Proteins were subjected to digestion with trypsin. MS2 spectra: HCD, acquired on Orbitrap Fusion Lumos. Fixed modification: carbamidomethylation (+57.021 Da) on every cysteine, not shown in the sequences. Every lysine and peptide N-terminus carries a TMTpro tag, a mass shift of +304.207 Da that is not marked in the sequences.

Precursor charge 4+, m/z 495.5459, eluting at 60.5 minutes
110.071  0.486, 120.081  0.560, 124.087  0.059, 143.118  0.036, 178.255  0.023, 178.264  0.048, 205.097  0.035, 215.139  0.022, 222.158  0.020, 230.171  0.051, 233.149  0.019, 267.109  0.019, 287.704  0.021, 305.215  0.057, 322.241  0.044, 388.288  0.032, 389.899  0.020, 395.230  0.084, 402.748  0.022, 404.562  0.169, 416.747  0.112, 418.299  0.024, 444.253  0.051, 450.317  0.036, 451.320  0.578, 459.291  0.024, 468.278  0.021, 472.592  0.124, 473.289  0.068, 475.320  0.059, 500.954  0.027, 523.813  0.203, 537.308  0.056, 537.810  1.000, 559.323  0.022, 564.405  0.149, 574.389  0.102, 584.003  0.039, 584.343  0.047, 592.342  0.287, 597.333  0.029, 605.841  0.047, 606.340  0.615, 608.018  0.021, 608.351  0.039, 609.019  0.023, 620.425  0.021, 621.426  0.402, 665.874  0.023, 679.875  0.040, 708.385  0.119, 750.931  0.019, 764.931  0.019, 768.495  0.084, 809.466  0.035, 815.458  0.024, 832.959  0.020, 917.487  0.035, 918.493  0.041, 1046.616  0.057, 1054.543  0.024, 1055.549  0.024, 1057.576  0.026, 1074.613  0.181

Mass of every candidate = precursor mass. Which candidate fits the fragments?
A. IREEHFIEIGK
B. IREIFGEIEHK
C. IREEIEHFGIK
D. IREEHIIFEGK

Answer: C (IREEIEHFGIK). Count the b and y ions that match: 8 for A, 5 for B, 16 for C and 6 for D.

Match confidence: firm
Labelled peaks:
b6^2	537.810
b7^2	606.340
y1	451.320
Imm-F	120.081
Imm-H	110.071
y3	621.426
b6	1074.613
b7^3	404.562
y2	564.405
b9^3	472.592
b9^2	708.385
b4^2	416.747
y4	768.495
b5^2	473.289
cleaved tag	305.215
a6	1046.616
b8^2	679.875
internal FG	205.097
b7-H2O^2	597.333
b4-NH3	815.458
b1	418.299
b2^2	287.704
b10^2	764.931
internal EH	267.109